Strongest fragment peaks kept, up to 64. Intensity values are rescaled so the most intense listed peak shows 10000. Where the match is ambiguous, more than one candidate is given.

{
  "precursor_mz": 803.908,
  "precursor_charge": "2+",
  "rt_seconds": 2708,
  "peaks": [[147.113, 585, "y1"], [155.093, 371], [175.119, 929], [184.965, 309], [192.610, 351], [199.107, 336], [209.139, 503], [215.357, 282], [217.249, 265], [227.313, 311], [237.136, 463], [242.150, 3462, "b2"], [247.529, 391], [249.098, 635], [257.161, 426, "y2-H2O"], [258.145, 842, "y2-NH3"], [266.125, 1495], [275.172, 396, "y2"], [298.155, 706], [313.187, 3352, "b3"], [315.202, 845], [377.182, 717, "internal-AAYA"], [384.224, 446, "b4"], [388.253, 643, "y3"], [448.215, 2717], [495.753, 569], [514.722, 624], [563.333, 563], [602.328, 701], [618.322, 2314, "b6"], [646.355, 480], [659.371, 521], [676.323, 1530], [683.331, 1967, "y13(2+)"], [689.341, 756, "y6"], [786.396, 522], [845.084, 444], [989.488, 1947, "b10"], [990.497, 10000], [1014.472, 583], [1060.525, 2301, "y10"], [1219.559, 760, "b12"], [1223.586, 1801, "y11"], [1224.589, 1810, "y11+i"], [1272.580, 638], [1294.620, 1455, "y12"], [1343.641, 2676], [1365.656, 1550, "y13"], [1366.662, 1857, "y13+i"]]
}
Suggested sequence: LQAAYAGDKADDIQK
Reliability: 99%
Other contenders: -
Mods: none
Elemental formula: C69H111N19O25
Matched intensity: 49%
Bonds covered: 10 of 14
Residues whose order the peaks leave open: L1-Q2, G7-K9

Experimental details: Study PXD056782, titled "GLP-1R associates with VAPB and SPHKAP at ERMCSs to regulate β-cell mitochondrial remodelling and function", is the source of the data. The sample was sourced from Rattus norvegicus. Digestion was done with trypsin. The spectra come from Q Exactive, and fragmentation was by HCD.